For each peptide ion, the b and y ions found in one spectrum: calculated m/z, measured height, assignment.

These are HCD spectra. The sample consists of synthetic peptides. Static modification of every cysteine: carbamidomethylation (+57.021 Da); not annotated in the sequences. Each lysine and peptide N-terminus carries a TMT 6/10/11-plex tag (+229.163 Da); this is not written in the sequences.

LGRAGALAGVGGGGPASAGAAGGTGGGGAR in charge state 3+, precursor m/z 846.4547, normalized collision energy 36
175.12 21 y1
278.69 4 b3^2
303.18 2 y3
343.25 8 b1
360.20 3 y4
378.24 2 b6^2
400.28 2 b2
417.22 3 y5
434.78 6 b7^2
470.30 9 b8^2
474.24 12 y6
498.81 26 b9^2
548.35 19 b10^2
556.38 3 b3
575.29 7 y7
576.86 18 b11^2
605.37 16 b12^2
607.80 12 y16^2
632.31 14 y8
633.88 34 b13^2
636.31 2 y17^2
662.39 84 b14^2
689.33 55 y9
710.91 17 b15^2
746.43 55 b16^2
755.47 2 b6
760.37 59 y10
789.95 49 b17^2
825.47 26 b18^2
831.41 28 y11
853.98 38 b19^2
868.56 7 b7
888.43 100 y12
925.02 10 b21^2
939.59 8 b8
953.53 5 b22^2
959.47 65 y13
982.04 3 b23^2
996.62 16 b9
1046.50 70 y14
1095.68 16 b10
1098.05 7 y29^2
1117.53 23 y15
1152.71 10 b11
1209.73 9 b12
1214.59 26 y16
1266.75 12 b13
1271.61 11 y17
1323.77 34 b14
1328.63 5 y18
1385.65 8 y19
1442.67 22 y20
1669.80 2 y23

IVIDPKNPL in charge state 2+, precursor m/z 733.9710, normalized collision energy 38
229.15 5 y2
343.25 46 b1
442.32 35 b2
555.41 16 b3
562.88 13 b6^2
619.90 36 b7^2
668.42 4 b8^2
670.43 100 b4
700.46 4 y4
767.49 1 b5
797.51 96 y5
912.54 9 y6
1025.62 6 y7
1124.69 10 y8
1238.79 2 b7

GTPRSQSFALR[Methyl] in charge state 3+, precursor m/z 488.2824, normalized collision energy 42
189.13 100 y1
287.19 16 b1
302.22 11 y2
321.20 12 b4^2
364.72 2 b5^2
373.26 17 y3
388.24 65 b2
428.75 4 b6^2
472.26 19 b7^2
520.32 16 y4
538.30 10 y9^2
545.80 18 b8^2
581.31 18 b9^2
588.83 2 y10^2
607.36 27 y5
637.86 4 b10^2
728.43 2 b5
735.41 8 y6
822.45 19 y7
943.52 1 b7
1090.58 4 b8
1161.62 1 b9

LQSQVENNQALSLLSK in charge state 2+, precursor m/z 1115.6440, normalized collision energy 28
343.25 48 b1
376.28 60 y1
463.31 100 y2
471.31 58 b2
558.34 20 b3
576.39 64 y3
686.40 50 b4
689.48 32 y4
776.51 80 y5
785.47 70 b5
889.59 35 y6
914.51 54 b6
944.52 5 y15^2
960.63 42 y7
1028.56 25 b7
1088.69 19 y8
1142.60 23 b8
1202.73 20 y9
1270.66 26 b9
1316.77 38 y10
1341.70 25 b10
1445.82 36 y11
1454.78 29 b11
1541.81 17 b12
1544.88 9 y12
1672.94 8 y13
1759.98 10 y14
1888.03 6 y15

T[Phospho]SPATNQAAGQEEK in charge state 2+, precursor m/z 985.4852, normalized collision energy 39
376.28 100 y1
411.18 55 b1
498.22 14 b2
505.32 60 y2
634.36 35 y3
666.31 6 b4
736.88 4 y12^2
762.42 14 y4
819.44 65 y5
881.40 4 b6
890.48 45 y6
961.52 31 y7
1089.57 10 y8
1203.62 10 y9
1304.66 7 y10
1472.75 9 y12

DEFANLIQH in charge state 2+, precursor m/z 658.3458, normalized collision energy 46
156.08 60 y1
284.14 1 y2
345.20 28 b1
474.24 67 b2
621.31 77 b3
692.35 78 b4
806.39 100 b5
919.47 8 b6

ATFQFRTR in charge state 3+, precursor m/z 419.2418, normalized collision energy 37
175.12 29 y1
276.17 21 y2
301.21 39 b1
402.26 100 b2
427.74 6 y6^2
478.26 18 y7^2
490.78 2 b6^2
541.30 6 b7^2
549.32 37 b3
579.34 6 y4
677.38 14 b4
707.39 5 y5
824.45 4 b5
854.46 5 y6
955.51 4 y7

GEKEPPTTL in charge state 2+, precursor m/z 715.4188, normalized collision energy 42
233.15 12 y2
287.19 8 b1
334.20 2 y3
416.23 24 b2
431.25 16 y4
451.77 100 b4^2
500.30 97 b5^2
528.30 76 y5
548.82 9 b6^2
599.35 22 b7^2
649.87 7 b8^2
773.49 14 b3
902.53 23 b4
999.59 2 b5
1014.60 3 y7

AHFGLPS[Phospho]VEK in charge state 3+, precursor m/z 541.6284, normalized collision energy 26
219.64 2 b2^2
293.17 6 b3^2
301.21 3 b1
321.68 56 b4^2
376.28 23 y1
378.22 38 b5^2
426.75 5 b6^2
434.72 100 y5^2
438.27 17 b2
491.26 3 y6^2
505.32 34 y2
585.33 5 b3
604.39 11 y3
642.36 32 b4
755.44 78 b5
868.44 2 y5

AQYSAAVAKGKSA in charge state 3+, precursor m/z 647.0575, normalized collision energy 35
301.21 88 b1
429.27 71 b2
474.82 29 y5^2
510.33 63 y6^2
534.34 17 y3
559.87 39 y7^2
591.37 76 y4
592.33 41 b3
595.39 37 y8^2
630.91 29 y9^2
674.42 76 y10^2
674.90 100 b9^2
679.36 29 b4
703.41 10 b10^2
750.40 49 b5
755.95 80 y11^2
819.98 78 y12^2
821.44 63 b6
920.50 27 b7
948.62 27 y5
991.54 12 b8
1019.66 39 y6
1118.73 12 y7
1189.77 12 y8
1347.84 7 y10

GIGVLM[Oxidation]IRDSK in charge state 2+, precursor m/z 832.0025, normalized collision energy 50
287.19 82 b1
376.28 19 y1
400.28 35 b2
424.26 2 y5^2
457.30 100 b3
463.31 48 y2
556.37 75 b4
578.33 16 y3
669.45 34 b5
734.44 4 y4
816.49 1 b6
847.52 4 y5

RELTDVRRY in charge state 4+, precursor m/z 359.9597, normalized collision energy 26
258.16 2 b2^2
297.18 100 y4^2
365.23 3 b4^2
405.22 2 y6^2
422.74 92 b5^2
461.76 1 y7^2

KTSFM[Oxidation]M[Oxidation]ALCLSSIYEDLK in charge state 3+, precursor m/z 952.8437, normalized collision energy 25
376.28 25 y1
489.36 25 y2
644.35 25 b7^2
700.89 50 b8^2
733.43 25 y4
780.90 50 b9^2
837.45 50 b10^2
880.96 50 b11^2
896.49 100 y5
924.48 50 b12^2
981.02 25 b13^2
1009.58 25 y6
1062.55 25 b14^2
1096.61 25 y7
1183.64 50 y8

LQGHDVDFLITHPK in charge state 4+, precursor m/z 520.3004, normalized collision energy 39
237.17 21 y2^2
305.70 10 y3^2
333.20 17 b4^2
343.25 7 b1
356.22 3 y4^2
376.28 25 y1
390.71 55 b5^2
412.76 2 y5^2
440.25 11 b6^2
469.31 2 y6^2
471.31 10 b2
473.33 100 y2
497.76 72 b7^2
528.33 16 b3
542.84 1 y7^2
571.30 25 b8^2
600.35 2 y8^2
610.39 3 y3
627.84 6 b9^2
665.39 2 b4
707.40 1 y10^2
711.44 4 y4
780.42 2 b5
824.52 2 y5
994.52 2 b7
1141.58 1 b8